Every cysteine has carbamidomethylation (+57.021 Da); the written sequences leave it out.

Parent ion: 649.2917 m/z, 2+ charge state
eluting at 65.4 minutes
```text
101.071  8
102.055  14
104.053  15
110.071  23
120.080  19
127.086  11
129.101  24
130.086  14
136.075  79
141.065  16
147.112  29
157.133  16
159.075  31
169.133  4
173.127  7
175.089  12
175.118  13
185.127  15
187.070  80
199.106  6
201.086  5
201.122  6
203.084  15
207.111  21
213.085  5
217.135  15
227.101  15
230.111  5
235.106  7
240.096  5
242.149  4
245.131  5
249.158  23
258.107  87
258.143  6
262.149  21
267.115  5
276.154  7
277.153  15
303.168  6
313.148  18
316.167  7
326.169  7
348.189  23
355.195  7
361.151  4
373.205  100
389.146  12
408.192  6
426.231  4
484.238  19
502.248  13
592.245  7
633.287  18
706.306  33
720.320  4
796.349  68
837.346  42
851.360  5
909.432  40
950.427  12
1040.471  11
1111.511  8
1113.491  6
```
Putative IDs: {"GEAMIYMEPEK": "firm, 99%"}
Modified residues: none
Molecular formula: C56H88N12O19S2
Calculated monoisotopic mass: 1296.5730 Da
Intensity explained: 69%
Backbone bonds with an ion: 9 of 10
Protein match: Leucine--tRNA ligase, cytoplasmic (LARS1, A0A671UWT6)
Measured neutral mass: 1296.569 Da
Order taken from the database: G1-E2
Fragment assignments: 102.055 [immonium E], 104.053 [immonium M], 129.101 [y1-H2O], 130.086 [y1-NH3], 136.075 [immonium Y], 147.112 [y1], 159.075 [a2], 175.089 [internal AM-CO], 187.070 [b2], 199.106 [internal EP-CO], 201.086 [internal EA], 203.084 [internal AM], 217.135 [internal MI-CO], 227.101 [internal EP], 230.111 [a3], 240.096 [b3-H2O], 245.131 [internal MI], 249.158 [internal IY-CO], 258.107 [b3], 258.143 [y2-H2O], 276.154 [y2], 277.153 [internal IY], 316.167 [internal AMI], 355.195 [y3-H2O], 361.151 [a4], 373.205 [y3], 389.146 [b4], 408.192 [internal MIY], 484.238 [y4-H2O], 502.248 [y4], 633.287 [y5], 796.349 [y6], 909.432 [y7], 1040.471 [y8], 1111.511 [y9]

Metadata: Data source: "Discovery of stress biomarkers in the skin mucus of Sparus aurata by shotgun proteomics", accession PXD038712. Sample: Sparus aurata. Experimental condition: material: skin mucus; treatment: hypoxia. The digesting enzyme was trypsin. Note that the instrument was Q Exactive.